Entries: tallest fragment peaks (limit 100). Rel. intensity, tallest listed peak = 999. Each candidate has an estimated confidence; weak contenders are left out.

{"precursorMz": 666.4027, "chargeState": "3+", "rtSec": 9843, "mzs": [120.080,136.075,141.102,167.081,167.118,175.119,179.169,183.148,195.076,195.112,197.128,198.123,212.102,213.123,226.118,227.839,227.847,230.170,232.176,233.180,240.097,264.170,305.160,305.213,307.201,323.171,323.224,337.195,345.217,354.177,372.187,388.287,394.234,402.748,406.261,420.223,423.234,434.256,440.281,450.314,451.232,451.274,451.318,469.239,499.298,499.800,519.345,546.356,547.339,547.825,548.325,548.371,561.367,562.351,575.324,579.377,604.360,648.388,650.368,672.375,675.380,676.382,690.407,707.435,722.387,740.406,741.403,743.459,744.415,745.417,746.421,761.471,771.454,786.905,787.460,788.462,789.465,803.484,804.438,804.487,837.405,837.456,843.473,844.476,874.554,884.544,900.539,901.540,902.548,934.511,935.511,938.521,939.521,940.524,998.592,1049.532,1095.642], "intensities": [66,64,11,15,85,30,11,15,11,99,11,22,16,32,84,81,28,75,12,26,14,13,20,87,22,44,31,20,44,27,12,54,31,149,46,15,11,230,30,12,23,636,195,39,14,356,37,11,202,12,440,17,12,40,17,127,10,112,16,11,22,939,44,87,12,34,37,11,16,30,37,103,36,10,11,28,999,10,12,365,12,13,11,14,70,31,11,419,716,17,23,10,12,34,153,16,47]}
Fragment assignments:
m/z 451.318: y(1)+
m/z 579.377: y(2)+
m/z 707.435: y(3)+
m/z 804.487: y(4)+
m/z 402.748: y(4)++
m/z 901.540: y(5)+
m/z 451.274: y(5)++
m/z 998.592: y(6)+
m/z 499.800: y(6)++
m/z 1095.642: y(7)+
m/z 548.325: y(7)++
m/z 434.256: b(1)+
m/z 547.339: b(2)+
m/z 676.382: b(3)+
m/z 789.465: b(4)+
m/z 902.548: b(5)+
m/z 561.367: y(2)-H2O+
m/z 562.351: y(2)-NH3+
m/z 690.407: y(3)-NH3+
m/z 787.460: y(4)-NH3+
m/z 394.234: y(4)-NH3++
m/z 771.454: b(4)-H2O+
m/z 884.544: b(5)-H2O+
m/z 406.261: a(1)+
m/z 519.345: a(2)+
m/z 648.388: a(3)+
m/z 761.471: a(4)+
m/z 874.554: a(5)+
m/z 167.118: internal-PP-CO
m/z 195.112: internal-PP
m/z 198.123: internal-PQ-CO
m/z 226.118: internal-PQ
m/z 323.171: internal-PPQ
m/z 354.177: internal-PQQ
m/z 420.223: internal-PPPQ
m/z 451.232: internal-PPQQ
m/z 305.213: whole tag
Proposed peptide: [TMTpro]-ELELLPPPPQQK[TMTpro], probability 99%
Mods: a TMTpro tag on the N-terminus and a TMTpro tag on K12
Formula: C80[13C]14H155N17[15N]4O25
Explained intensity: 84%
Bonds covered: 11 of 11
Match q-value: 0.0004
Source protein: Crooked neck-like protein 1 (CRNKL1, Q9BZJ0)
Position in protein: 202-213
Neutral mass: 1996.186 Da
Order not shown by the fragments: none

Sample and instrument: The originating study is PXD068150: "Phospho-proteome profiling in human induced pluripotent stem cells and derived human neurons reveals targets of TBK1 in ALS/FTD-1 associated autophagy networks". Source species: Homo sapiens. Recorded for this sample: method: TMTpro 18-plex, Orbitrap HCD MS2. Cleaved with trypsin. MS/MS fragmentation: HCD.